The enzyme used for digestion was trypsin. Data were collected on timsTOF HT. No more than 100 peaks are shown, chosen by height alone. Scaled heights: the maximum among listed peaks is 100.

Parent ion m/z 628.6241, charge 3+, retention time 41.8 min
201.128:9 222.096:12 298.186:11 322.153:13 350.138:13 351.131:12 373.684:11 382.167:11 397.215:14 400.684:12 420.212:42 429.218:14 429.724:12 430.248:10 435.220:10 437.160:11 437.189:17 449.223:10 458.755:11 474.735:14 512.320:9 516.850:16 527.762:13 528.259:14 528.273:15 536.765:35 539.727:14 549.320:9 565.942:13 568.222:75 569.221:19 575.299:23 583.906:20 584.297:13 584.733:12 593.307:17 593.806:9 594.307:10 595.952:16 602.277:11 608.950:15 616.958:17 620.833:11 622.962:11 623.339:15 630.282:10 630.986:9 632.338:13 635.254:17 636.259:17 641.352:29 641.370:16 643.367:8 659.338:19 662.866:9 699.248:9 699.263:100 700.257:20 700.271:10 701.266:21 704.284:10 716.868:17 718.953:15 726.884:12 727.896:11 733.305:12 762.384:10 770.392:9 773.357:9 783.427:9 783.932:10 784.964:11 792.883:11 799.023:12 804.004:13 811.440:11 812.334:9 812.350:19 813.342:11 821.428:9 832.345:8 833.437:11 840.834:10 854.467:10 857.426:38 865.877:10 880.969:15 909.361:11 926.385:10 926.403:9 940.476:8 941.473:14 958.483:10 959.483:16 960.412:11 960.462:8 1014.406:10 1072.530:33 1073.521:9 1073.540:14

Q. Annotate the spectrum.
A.
  322.153 y2 +M[Oxidation]R
  437.189 y3 +D
  568.222 y4 +M
  699.263 y5 +M
  350.138 y5^2
  812.350 y6 +L
  926.385 y7 +N
  512.320 b4
  641.370 b5 +E
  770.392 b6 +E
  857.426 b7 +S
  429.218 b7^2
  958.483 b8 +T
  1072.530 b9 +N
  536.765 b9^2
  593.307 b10^2 +L
  909.361 y7-NH3
  623.339 b5-H2O
  420.212 b7-H2O^2
  940.476 b8-H2O
  941.473 b8-NH3
  527.762 b9-H2O^2
  528.259 b9-NH3^2
  584.297 b10-H2O^2
  773.357 b13-NH3^2
  622.962 p-NH3^3
  429.724 b7^2 iso1
  569.221 y4 iso1
  593.806 b10^2 iso1
  594.307 b10^2 iso2
  700.271 y5 iso1
  1073.540 b9 iso1

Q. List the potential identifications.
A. ERLIEESTNLMMDM[Oxidation]R
Posterior probability: 98%

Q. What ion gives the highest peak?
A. m/z 699.263 corresponds to y5, i.e. the last 5 residues (MMDMR), charge 1+.